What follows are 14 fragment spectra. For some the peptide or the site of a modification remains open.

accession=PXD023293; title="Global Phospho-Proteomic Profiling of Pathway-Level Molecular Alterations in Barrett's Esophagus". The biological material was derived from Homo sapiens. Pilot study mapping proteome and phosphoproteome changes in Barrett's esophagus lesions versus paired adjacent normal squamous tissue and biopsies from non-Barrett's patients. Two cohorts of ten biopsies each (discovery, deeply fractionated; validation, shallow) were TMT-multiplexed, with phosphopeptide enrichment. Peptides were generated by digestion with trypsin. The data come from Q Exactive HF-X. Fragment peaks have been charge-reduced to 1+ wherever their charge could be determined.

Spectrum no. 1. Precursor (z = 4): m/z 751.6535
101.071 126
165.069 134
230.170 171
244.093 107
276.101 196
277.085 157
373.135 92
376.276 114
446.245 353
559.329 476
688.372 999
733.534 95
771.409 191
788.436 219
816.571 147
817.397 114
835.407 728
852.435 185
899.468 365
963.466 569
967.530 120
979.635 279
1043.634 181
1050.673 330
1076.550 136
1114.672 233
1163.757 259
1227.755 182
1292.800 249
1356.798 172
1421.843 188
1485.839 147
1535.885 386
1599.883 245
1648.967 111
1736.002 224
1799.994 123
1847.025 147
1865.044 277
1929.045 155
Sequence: no reliable match

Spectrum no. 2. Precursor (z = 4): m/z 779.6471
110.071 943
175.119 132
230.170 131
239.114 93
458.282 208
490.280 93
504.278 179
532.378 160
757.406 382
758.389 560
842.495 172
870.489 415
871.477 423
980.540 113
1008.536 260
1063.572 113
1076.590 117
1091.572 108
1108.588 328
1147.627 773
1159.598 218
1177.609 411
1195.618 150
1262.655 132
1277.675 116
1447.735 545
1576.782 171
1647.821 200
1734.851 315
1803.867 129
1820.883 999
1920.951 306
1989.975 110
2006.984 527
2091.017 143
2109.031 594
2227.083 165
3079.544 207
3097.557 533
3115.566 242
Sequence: unassigned

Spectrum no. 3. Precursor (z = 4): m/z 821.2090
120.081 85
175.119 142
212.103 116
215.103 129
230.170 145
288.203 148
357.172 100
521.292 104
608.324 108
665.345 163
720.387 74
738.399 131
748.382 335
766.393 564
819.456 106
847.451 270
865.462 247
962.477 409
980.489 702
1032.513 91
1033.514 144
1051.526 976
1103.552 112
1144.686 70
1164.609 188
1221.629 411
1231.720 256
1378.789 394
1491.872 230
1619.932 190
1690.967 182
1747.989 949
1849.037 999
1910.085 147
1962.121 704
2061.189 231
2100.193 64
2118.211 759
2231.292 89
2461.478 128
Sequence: [+229.1629]-GFSSGTVDALGVLTGAQLFSLQK[+229.1629]EELR (confidence 0.99)
Chemical formula: C141[13C]8H243N35[15N]2O45
Residues the ladder does not order: G1-S3, L21-E25
Assigned peaks:
m/z 120.081: immonium F
m/z 175.119: y1
m/z 215.103: int VD
m/z 230.170: cleaved tag
m/z 288.203: y2
m/z 521.292: b3
m/z 608.324: b4
m/z 665.345: b5
m/z 738.399: a6
m/z 748.382: b6-H2O
m/z 766.393: b6
m/z 847.451: b7-H2O
m/z 865.462: b7
m/z 962.477: b8-H2O
m/z 980.489: b8
m/z 1033.514: b9-H2O
m/z 1051.526: b9
m/z 1144.686: y7
m/z 1164.609: b10
m/z 1221.629: b11
m/z 1231.720: y8
m/z 1378.789: y9
m/z 1491.872: y10
m/z 1619.932: y11
m/z 1690.967: y12
m/z 1747.989: y13
m/z 1849.037: y14
m/z 1962.121: y15
m/z 2061.189: y16
m/z 2100.193: y17-H2O
m/z 2118.211: y17
m/z 2231.292: y18

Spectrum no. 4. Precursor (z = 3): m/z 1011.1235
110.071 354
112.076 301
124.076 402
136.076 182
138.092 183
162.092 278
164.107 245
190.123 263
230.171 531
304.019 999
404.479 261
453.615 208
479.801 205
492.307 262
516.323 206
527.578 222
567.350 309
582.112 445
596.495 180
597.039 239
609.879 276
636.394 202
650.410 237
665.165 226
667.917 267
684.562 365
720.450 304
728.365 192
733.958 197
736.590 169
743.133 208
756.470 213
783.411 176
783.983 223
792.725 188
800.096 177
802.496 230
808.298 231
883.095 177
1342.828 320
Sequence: no reliable match

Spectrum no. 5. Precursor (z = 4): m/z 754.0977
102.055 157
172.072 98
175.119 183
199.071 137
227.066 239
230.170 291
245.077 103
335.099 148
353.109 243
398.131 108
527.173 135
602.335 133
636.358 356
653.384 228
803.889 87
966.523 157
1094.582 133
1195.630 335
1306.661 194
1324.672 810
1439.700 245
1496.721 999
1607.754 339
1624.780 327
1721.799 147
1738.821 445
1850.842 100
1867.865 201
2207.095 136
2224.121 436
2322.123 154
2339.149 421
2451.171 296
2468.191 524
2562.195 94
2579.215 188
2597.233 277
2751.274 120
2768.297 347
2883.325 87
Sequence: unidentified

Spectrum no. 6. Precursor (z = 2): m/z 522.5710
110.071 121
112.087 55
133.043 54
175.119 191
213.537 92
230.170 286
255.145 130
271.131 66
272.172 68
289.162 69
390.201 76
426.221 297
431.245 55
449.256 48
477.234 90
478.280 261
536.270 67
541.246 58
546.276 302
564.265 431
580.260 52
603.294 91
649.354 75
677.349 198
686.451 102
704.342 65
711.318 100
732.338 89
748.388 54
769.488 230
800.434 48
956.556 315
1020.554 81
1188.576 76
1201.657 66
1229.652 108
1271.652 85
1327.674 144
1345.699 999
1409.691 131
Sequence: unknown

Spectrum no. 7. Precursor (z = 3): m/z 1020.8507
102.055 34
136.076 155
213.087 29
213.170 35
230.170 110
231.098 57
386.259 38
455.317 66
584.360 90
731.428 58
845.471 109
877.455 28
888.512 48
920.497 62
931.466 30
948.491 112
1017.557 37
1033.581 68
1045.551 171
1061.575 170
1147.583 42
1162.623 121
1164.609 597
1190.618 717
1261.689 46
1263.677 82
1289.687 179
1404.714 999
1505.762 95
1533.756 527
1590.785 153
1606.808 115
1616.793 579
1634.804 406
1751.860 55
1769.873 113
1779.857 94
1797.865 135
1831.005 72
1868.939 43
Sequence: [+229.1629]-FSK[+42.0106]SQSTSDSLTQEVATFPDQEK[+229.1629] (confidence 0.50)
Assigned peaks:
m/z 102.055: immonium E
m/z 230.170: cleaved tag
m/z 845.471: y5
m/z 1147.583: y8-NH3
m/z 1164.609: y8
m/z 1263.677: y9
m/z 1769.873: a14
m/z 1779.857: b14-H2O
m/z 1797.865: b14

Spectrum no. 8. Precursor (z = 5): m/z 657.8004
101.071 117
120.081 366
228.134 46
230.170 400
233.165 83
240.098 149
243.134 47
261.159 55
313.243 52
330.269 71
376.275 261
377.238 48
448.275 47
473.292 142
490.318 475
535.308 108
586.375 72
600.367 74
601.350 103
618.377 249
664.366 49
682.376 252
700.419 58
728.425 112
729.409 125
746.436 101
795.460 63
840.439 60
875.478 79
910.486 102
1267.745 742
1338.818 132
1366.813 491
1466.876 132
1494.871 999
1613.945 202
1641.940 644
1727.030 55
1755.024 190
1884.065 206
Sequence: none found

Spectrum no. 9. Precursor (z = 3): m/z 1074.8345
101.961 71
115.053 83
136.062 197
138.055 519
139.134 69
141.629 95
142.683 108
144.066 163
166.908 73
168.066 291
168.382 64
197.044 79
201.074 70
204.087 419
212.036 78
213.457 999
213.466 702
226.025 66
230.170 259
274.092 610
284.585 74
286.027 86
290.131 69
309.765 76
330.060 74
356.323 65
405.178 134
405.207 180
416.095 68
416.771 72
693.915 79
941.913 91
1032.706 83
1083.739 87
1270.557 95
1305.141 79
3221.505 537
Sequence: [+42.0106]-M[+15.9949]WVQTHPSSASYK[+229.1629]SWGPGTADTHTM[+15.9949]R (confidence 0.55)
Assigned peaks:
m/z 230.170: cleaved tag
m/z 1270.557: b11

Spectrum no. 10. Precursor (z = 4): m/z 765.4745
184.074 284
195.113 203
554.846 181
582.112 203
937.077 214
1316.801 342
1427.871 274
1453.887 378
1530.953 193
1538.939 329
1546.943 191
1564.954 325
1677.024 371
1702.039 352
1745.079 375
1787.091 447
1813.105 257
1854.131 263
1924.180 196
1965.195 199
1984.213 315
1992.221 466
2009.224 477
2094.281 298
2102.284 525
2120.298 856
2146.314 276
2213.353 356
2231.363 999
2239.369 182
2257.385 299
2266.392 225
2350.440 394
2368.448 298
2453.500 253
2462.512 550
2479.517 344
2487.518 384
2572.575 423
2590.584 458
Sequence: no peptide assigned

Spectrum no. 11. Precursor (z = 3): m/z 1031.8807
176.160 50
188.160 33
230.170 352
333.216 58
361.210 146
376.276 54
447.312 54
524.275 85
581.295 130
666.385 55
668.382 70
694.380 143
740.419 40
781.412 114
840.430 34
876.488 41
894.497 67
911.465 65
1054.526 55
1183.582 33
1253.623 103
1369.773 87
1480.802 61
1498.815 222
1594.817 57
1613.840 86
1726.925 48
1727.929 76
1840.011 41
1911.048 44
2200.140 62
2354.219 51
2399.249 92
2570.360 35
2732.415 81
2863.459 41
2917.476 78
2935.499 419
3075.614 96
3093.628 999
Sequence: no reliable match

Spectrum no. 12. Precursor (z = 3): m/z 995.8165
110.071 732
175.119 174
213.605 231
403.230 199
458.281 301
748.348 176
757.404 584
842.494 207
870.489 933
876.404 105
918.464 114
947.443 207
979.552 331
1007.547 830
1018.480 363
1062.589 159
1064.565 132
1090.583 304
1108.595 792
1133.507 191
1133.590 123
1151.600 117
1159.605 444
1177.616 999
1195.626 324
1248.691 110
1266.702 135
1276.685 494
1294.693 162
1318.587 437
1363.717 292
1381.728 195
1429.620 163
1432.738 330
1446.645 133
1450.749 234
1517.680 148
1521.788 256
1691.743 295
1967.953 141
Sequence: unassigned

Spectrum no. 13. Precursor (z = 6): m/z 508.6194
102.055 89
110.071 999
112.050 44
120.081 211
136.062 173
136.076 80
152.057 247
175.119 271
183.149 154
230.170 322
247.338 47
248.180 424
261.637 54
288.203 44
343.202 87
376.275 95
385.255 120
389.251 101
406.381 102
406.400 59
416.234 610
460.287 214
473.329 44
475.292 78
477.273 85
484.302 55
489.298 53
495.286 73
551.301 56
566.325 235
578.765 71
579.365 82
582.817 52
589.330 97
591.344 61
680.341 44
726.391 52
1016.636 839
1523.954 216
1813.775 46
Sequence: no reliable match

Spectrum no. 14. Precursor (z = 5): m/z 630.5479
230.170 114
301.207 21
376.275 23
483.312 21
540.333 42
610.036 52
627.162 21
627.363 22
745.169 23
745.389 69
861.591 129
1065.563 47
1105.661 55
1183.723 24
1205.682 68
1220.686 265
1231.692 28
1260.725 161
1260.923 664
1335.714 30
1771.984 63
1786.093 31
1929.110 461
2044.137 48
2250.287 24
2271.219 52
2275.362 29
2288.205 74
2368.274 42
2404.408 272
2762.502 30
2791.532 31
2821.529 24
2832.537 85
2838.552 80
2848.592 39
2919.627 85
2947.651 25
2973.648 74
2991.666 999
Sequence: not identified